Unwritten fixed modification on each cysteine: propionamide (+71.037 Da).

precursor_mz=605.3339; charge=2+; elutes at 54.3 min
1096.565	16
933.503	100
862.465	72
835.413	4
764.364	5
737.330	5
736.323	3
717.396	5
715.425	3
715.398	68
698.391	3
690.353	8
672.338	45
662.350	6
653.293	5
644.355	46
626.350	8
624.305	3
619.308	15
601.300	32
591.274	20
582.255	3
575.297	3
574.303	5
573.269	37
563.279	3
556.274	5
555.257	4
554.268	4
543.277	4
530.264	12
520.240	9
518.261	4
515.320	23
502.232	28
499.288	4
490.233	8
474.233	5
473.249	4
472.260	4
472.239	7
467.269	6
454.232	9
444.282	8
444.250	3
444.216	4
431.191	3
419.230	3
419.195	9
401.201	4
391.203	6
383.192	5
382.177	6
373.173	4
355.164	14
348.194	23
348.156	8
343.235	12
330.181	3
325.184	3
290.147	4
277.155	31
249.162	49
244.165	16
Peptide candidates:
#1 LYAFAEATVPK - 0.99
Mods: none; Calculated mass: 1208.6441 Da; Error: +7.5 ppm; Cleavages seen: 9 of 10; From protein: Propionyl-CoA carboxylase beta chain, mitochondrial (PCCB, P05166); Protein positions: 416-426; Species: Homo sapiens; Observed mass: 1208.653 Da; Order taken from the database: P10-K11
Annotated peaks:
244.17 y2
343.24 y3
444.28 y4
515.32 y5
644.36 y6
715.40 y7
862.47 y8
933.50 y9
1096.57 y10
277.16 b2
348.19 b3
626.35 y6-18
330.18 b3-18
249.16 a2
290.15 int(AFA)
348.16 int(FAE)
373.17 int(AEAT)
382.18 int(YAF)
401.20 int(EATV)
419.20 int(AFAE)

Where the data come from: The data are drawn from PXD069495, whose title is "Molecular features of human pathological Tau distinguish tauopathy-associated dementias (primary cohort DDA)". The sample material stems from Homo sapiens. Conditions of this sample: material: cerebral cortex; clinical group: Alzheimer disease; extract: sarkosyl-insoluble fraction. The proteins had been digested by trypsin. The measurements were made on timsTOF Pro.